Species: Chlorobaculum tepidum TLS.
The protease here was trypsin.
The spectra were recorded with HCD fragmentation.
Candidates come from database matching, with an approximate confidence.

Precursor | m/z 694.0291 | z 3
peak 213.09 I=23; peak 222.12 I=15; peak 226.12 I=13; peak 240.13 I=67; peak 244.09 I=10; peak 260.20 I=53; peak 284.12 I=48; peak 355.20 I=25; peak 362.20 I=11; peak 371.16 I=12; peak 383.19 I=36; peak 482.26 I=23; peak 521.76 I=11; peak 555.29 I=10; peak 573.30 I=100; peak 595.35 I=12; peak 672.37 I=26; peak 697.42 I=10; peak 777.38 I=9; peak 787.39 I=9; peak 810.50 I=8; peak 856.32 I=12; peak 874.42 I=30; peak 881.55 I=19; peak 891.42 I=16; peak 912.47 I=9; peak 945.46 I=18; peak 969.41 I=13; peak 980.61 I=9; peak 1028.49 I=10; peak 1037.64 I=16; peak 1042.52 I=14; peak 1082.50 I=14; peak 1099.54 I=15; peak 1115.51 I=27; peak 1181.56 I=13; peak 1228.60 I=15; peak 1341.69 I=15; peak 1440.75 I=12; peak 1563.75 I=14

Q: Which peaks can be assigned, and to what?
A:
260.20 y2
777.38 y7
891.42 y8
1028.49 y9
1115.51 y10
1228.60 y11
1341.69 y12
1440.75 y13
355.20 b3
240.13 b2-H2O
284.12 PDA internal
383.19 PDAV internal
482.26 PDAVV internal
595.35 PDAVVL internal

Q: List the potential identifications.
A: EKPDAVVLISHNGMDVDIK, very strong, 99%
Likely also present: IKIVNELAVGPASDVPNGTGK (3+), giving y4 362.20, y6 573.30, y7 672.37, b6 697.42, y8 787.39, y9 874.42, b8 881.55, y10 945.46, b9 980.61, b10 1037.64, y11 1042.52, y12 1099.54